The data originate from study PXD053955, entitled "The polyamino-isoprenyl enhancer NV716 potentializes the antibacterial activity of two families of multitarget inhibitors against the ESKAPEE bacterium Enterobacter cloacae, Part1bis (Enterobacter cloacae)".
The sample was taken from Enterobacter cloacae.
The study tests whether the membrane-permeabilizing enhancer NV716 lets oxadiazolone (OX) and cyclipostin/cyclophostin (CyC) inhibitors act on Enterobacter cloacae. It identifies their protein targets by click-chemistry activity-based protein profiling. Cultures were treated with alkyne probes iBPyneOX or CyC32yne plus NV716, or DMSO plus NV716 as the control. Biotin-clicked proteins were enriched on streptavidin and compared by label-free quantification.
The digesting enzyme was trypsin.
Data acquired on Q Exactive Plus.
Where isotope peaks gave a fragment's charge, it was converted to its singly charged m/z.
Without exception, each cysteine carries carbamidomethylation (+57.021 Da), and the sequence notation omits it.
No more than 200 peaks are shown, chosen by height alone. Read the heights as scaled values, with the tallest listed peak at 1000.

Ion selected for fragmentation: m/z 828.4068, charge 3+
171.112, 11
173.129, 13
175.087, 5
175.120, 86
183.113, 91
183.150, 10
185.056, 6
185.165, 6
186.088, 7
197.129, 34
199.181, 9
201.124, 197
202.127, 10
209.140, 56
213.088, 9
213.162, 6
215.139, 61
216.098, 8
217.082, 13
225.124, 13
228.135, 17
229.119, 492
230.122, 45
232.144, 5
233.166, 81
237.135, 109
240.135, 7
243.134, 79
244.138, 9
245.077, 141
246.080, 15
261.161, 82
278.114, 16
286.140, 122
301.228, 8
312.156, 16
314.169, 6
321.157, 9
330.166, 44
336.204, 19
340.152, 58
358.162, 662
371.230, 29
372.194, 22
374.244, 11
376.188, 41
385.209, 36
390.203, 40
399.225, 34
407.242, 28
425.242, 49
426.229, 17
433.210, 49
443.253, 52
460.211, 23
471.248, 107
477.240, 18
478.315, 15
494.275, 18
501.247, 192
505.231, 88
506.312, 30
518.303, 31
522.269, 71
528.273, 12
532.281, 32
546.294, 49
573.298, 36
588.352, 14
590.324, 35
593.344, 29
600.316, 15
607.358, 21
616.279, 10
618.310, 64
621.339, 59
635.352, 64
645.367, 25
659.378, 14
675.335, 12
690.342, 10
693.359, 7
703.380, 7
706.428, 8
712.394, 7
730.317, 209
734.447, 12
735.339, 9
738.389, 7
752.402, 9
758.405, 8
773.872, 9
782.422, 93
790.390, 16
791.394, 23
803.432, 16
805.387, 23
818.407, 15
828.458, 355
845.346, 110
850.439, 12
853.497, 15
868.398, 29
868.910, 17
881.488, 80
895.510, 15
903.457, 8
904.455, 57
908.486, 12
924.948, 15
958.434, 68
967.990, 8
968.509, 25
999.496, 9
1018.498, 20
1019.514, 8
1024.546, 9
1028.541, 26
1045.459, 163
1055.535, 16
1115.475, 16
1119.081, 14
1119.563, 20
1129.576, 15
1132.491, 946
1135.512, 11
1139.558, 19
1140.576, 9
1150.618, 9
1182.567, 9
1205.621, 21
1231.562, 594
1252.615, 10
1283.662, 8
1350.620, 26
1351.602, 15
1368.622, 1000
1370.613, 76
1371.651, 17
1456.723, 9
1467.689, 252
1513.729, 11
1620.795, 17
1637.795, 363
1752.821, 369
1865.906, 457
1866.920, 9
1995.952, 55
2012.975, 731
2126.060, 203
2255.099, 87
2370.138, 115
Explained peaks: 1368.622 (y11); 1132.491 (y9); 2012.975 (y17); 358.162 (b3); 1231.562 (y10); 229.119 (b2); 1865.906 (y16); 1752.821 (y15); 1637.795 (y14); 1467.689 (y12); 730.317 (y5); 2126.060 (y18); 201.124 (a2); 501.247 (y3); 1045.459 (y8); 245.077 (int. DE); 286.140 (int. IDG); 2370.138 (y20); 845.346 (y6); 237.135 (int. VH); 471.248 (b4); 505.231 (int. DELF); 2255.099 (y19); 175.120 (y1); 261.161 (int. LF); 233.166 (int. LF-28); 243.134 (int. EL); 958.434 (y7); 618.310 (b5); 215.139 (int. EL-28); 340.152 (b3-18); 209.140 (int. VH-28); 1995.952 (y17-17); 443.253 (a4); 433.210 (int. FIDG); 230.122 (b2 M+1); 330.166 (a3); 376.188 (int. FID); 390.203 (int. ELF); 385.209 (int. DGLV); 399.225 (int. IDGL); 868.398 (y15-17^2); 407.242 (int. GLVH); 1350.620 (y11-18); 372.194 (int. ELF-18); 336.204 (int. VHV); 1115.475 (y9-17); 1351.602 (y11-17); 246.080 (int. DE M+1); 924.948 (y16-17^2); 217.082 (int. DE-28); 225.124 (int. EL-18); 171.112 (int. GL); 374.244 (int. LFI); 616.279 (y4); 202.127 (a2 M+1); 321.157 (y2-17); 1866.920 (y16 M+1); 244.138 (int. EL M+1); 185.165 (int. LV-28); 213.162 (int. LV)
Match: LDELFIDGLVHVSSLDNDYYR
Posterior probability: 0.99
PTMs: none
Elemental formula: C112H167N27O37
Cleavages seen: 18 of 20
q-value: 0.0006
Stretches of unproven order: G8-L9